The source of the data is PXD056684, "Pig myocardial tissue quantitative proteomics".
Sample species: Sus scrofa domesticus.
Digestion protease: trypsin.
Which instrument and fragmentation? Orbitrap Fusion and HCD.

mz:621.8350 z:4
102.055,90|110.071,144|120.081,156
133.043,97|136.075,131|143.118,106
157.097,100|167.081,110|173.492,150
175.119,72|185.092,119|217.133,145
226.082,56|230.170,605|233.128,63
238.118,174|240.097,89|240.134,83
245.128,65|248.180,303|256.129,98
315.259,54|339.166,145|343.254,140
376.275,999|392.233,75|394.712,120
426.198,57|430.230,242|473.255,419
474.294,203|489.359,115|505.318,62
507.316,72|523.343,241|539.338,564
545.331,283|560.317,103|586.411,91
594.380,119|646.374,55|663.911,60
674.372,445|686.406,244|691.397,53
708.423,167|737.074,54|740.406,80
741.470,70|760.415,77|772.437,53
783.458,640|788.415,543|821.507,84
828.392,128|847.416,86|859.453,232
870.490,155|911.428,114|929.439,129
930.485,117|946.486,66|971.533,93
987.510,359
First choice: (tmt)-IMAENAAGISAPSATSPFYK(tmt) (prob. 99%)
Modifications: a TMT 6/10/11-plex tag on the N-terminus and a TMT 6/10/11-plex tag on K20 | Elemental formula: C106[13C]8H180N24[15N]2O33S | Calculated mass: 2483.3136 Da | Mass error: -1.1 ppm | Explained intensity: 64% | Cleavages seen: 14 of 19 | Measured neutral mass: 2483.311 Da
Ion assignments:
102.055,90 (Imm-E)|110.071,144 (unassigned)|120.081,156 (Imm-F)
133.043,97 (unassigned)|136.075,131 (Imm-Y)|143.118,106 (unassigned)
157.097,100 (PS-CO internal)|167.081,110 (PS-H2O internal)|173.492,150 (unassigned)
175.119,72 (unassigned)|185.092,119 (PS internal)|217.133,145 (PF-CO internal)
226.082,56 (unassigned)|230.170,605 (cleaved tag)|233.128,63 (unassigned)
238.118,174 (SAP-H2O internal)|240.097,89 (unassigned)|240.134,83 (unassigned)
245.128,65 (PF internal)|248.180,303 (unassigned)|256.129,98 (SAP internal)
315.259,54 (a1)|339.166,145 (unassigned)|343.254,140 (b1)
376.275,999 (y1)|392.233,75 (y4 2+)|394.712,120 (unassigned)
426.198,57 (unassigned)|430.230,242 (unassigned)|473.255,419 (unassigned)
474.294,203 (b2)|489.359,115 (unassigned)|505.318,62 (unassigned)
507.316,72 (unassigned)|523.343,241 (unassigned)|539.338,564 (y2)
545.331,283 (b3)|560.317,103 (unassigned)|586.411,91 (unassigned)
594.380,119 (unassigned)|646.374,55 (a4)|663.911,60 (unassigned)
674.372,445 (b4)|686.406,244 (y3)|691.397,53 (unassigned)
708.423,167 (unassigned)|737.074,54 (unassigned)|740.406,80 (y12-H2O 2+)
741.470,70 (unassigned)|760.415,77 (a5)|772.437,53 (unassigned)
783.458,640 (y4)|788.415,543 (b5)|821.507,84 (unassigned)
828.392,128 (unassigned)|847.416,86 (unassigned)|859.453,232 (b6)
870.490,155 (y5)|911.428,114 (unassigned)|929.439,129 (unassigned)
930.485,117 (b7)|946.486,66 (unassigned)|971.533,93 (y6)
987.510,359 (b8)